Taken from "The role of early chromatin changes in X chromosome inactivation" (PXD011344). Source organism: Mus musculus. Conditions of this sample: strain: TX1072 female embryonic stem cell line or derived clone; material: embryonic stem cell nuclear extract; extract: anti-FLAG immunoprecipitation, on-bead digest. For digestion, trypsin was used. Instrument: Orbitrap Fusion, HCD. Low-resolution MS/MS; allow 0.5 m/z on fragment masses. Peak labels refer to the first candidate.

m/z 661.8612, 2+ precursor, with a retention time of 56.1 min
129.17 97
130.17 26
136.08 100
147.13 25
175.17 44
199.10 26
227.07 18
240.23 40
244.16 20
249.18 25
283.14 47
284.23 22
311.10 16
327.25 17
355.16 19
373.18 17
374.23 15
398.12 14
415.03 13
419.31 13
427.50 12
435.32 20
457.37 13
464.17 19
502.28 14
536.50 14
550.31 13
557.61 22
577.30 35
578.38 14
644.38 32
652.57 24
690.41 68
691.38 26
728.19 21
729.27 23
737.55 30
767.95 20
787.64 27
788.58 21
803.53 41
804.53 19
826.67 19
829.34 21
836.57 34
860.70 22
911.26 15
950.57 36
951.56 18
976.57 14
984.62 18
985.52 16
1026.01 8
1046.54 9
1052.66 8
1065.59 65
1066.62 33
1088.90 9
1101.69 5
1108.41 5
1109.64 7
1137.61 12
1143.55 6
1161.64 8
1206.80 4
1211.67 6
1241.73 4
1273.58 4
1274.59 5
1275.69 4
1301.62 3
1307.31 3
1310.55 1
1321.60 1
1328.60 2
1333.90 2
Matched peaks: y1 175.17, y4 464.17, y5 577.30, y6 690.41, y7 803.53, y8 950.57, y9 1065.59, b3 373.18, b2-H2O 240.23, b3-H2O 355.16, b4-H2O 502.28, y5 iso1 578.38, y6 iso1 691.38, y7 iso1 804.53, y8 iso1 951.56, y9 iso1 1066.62
Assignment: EKDFIILSCVR
Match confidence: 99%
Modifications: none | Chemical formula: C59H99N15O17S | Precursor error: +1.1 ppm | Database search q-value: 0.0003 | Source protein: Regulator of nonsense transcripts 1 (Upf1, Q9EPU0) | Residues: 839-849 | Order not fixed by the main ion series: E1-K2, S8-V10